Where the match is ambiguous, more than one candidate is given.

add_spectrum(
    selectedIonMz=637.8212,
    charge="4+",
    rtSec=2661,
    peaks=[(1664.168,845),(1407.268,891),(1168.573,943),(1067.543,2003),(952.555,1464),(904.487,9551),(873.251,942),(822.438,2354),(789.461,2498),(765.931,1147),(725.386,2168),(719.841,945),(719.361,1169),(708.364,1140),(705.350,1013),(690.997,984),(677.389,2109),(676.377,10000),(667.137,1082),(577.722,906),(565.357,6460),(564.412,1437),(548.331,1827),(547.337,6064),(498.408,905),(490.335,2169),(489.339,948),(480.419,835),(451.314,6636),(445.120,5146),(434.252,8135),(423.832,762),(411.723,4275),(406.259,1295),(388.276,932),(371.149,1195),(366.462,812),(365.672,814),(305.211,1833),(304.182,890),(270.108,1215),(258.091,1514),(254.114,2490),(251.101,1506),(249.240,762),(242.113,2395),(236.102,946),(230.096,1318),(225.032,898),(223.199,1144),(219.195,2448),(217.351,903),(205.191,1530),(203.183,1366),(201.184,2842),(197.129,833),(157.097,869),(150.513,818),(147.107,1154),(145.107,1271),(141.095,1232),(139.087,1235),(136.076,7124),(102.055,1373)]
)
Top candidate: (itraq8)-EIEIDYTGTEPSSPC(cam)NK(itraq8) (99%)
Modified residues: an iTRAQ 8-plex tag on the N-terminus, carbamidomethylation on C15 and an iTRAQ 8-plex tag on K17; Chemical formula: C95[13C]14H174N26[15N]2O39S; Calculated monoisotopic mass: 2547.2624 Da; Share of listed intensity explained: 58%; Bonds covered: 10 of 16; Neutral mass: 2547.256 Da
Peak identities: {"451.314": "y1", "565.357": "y2", "725.386": "y3", "822.438": "y4", "411.723": "y4(2+)", "434.252": "b1", "547.337": "b2", "676.377": "b3", "789.461": "b4", "904.487": "b5", "1067.543": "b6", "548.331": "y2-NH3", "708.364": "y3-NH3", "406.259": "a1", "230.096": "int. PC(cam)-CO", "258.091": "int. PC(cam)", "102.055": "Imm-E", "136.076": "Imm-Y", "305.211": "tag ion", "677.389": "b3 isotope"}

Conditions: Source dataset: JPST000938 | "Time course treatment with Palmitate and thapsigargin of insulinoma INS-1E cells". The sample was sourced from Rattus rattus. Rat INS-1E insulinoma cells were treated with palmitate or thapsigargin over a time course (0, 4, 16, 24 h) in biological duplicate, each set labelled with iTRAQ 8-plex. The study maps the beta-cell proteome response to lipotoxicity and ER stress. Recorded for this sample: material: INS-1E insulinoma cells; strain: INS-1E. Proteins were proteolysed with trypsin. Acquisition details: instrument LTQ Orbitrap Velos, fragmentation HCD.